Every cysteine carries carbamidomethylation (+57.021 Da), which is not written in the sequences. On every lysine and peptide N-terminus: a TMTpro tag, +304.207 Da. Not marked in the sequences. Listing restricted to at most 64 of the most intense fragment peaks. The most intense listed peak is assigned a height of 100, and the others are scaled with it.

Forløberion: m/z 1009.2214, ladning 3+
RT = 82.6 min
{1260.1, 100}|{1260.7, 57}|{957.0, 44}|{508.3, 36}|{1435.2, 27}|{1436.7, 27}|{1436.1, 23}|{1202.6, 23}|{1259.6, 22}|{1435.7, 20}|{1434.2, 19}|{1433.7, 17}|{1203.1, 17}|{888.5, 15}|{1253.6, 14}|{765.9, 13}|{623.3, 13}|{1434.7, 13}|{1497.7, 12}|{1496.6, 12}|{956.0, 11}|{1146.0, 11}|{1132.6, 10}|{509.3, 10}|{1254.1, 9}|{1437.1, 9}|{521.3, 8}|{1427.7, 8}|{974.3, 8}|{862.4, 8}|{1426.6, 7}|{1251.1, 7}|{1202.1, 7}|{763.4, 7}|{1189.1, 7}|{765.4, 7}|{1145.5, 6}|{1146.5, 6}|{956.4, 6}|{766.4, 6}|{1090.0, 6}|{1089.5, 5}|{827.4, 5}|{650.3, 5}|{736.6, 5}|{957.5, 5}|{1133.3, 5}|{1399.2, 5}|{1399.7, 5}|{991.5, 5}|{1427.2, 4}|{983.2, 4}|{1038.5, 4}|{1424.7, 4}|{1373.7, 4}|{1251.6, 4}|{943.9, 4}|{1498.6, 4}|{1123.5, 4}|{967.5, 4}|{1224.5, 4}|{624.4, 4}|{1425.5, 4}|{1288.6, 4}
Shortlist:
1) TDELGFATGQGDRPLSVQLLN(deam)GK: very high
Mods: deamidation on N21 | Mass error: +1.5 ppm | Intensity explained: 36% | Cleavages seen: 11 of 22 | From protein: Cell shape-determining protein MreC (KY5_2724c, A0A291Q7Z6) | Location: 188-210 | Neutral mass: 3024.642 Da
Peaks accounted for:
508.3: y2
509.3: y2 M+1
521.3: b2
623.3: y3
624.4: y3 M+1
650.3: b3
763.4: b4
765.9: y11^2
943.9: y15^2
967.5: b6
1038.5: b7
1146.0: b19^2
1202.6: b20^2
1253.6: y21^2
1260.1: b21^2
1373.7: y10
1496.6: b12
1497.7: b12 M+1

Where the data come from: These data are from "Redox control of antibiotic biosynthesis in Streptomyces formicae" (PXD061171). The analysed material came from Streptomyces formicae. Conditions of this sample: material: whole-cell biomass; medium: SFM agar; time: 5 days growth. Digestion was done with trypsin. Setup: Orbitrap Eclipse, CID. Fragment masses are of low resolution, good to about 0.5 m/z.